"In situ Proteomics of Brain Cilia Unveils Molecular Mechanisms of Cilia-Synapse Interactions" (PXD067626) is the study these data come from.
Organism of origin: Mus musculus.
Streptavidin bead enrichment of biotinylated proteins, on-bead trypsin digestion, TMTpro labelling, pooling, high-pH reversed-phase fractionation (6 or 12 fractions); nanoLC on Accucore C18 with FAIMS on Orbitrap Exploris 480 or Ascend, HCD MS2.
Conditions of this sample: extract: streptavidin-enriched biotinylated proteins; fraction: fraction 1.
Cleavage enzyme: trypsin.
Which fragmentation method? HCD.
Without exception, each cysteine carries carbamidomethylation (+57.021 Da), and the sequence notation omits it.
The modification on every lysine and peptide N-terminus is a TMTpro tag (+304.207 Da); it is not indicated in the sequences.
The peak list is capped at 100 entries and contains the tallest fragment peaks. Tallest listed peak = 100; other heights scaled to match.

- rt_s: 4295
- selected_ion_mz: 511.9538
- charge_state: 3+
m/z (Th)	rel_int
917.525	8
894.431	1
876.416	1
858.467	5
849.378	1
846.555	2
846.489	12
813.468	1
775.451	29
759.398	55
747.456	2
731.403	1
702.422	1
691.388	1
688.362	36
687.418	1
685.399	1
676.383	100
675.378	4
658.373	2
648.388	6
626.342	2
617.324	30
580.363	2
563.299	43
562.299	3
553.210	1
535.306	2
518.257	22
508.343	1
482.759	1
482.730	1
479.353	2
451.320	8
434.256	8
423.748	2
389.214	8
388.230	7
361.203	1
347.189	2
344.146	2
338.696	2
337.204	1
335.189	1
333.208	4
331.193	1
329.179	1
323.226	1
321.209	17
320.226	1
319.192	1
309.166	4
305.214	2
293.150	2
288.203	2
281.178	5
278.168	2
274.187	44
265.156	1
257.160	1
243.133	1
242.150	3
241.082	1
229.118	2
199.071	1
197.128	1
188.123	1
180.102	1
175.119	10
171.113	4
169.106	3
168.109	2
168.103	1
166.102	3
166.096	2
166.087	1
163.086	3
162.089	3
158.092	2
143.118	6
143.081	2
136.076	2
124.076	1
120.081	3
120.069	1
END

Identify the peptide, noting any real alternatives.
{"EELVAAVEDVR": "almost certain, 99%"}

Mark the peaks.
b3 at 676.383, y7 at 759.398, y2 at 274.187, b2 at 563.299, y6 at 688.362, y5 at 617.324, b4 at 775.451, y4 at 518.257, b5 at 846.489, y1 at 175.119, b6 at 917.525, b1 at 434.256, y3 at 389.214, internal-VA-CO at 143.118, a3 at 648.388, y8 at 858.467, internal-VA at 171.113, y5²⁺ at 309.166, internal-VAA at 242.150, a4 at 747.456, b3-H2O at 658.373, y1-NH3 at 158.092, internal-AA at 143.081, internal-VE at 229.118, internal-VED at 344.146, tag ion at 305.214, a2 at 535.306, y2-NH3 at 257.160, internal-EL at 243.133

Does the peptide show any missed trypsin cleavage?
No site was missed.